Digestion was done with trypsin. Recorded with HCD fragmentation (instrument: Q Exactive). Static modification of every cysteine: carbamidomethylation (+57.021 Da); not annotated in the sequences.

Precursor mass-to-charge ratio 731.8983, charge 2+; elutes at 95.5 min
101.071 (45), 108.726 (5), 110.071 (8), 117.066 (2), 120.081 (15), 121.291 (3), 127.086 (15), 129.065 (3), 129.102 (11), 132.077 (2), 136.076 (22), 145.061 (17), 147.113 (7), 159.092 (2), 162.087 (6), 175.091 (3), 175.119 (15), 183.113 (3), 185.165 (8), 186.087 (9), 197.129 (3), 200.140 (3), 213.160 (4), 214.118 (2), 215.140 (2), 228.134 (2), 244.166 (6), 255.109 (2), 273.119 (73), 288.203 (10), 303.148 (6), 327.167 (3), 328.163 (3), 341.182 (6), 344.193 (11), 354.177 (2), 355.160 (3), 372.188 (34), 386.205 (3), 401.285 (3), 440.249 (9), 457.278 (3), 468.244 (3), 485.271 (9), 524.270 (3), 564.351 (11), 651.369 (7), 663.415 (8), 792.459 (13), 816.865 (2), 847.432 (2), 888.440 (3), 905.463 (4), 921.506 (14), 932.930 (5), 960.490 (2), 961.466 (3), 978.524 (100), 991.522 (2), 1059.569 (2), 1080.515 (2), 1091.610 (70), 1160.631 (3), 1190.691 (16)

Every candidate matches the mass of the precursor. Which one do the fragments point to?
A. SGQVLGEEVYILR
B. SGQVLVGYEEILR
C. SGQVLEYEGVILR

A (SGQVLGEEVYILR). Matched b and y fragment ions: 13 for A, 10 for B and 10 for C.

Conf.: 0.99
Fragment annotation: Imm-Q 101.071 | a2 117.066 | Imm-Y 136.076 | b2 145.061 | y1 175.119 | internal VL-CO 185.165 | internal GQ 186.087 | internal QV-CO 200.140 | internal VL 213.160 | internal QV 228.134 | b3-H2O 255.109 | b3 273.119 | y2 288.203 | a4 344.193 | b4-H2O 354.177 | b4-NH3 355.160 | b4 372.188 | y3 401.285 | a5 457.278 | b5-NH3 468.244 | b5 485.271 | y4 564.351 | y5 663.415 | y6 792.459 | y7 921.506 | y8 978.524 | y9 1091.610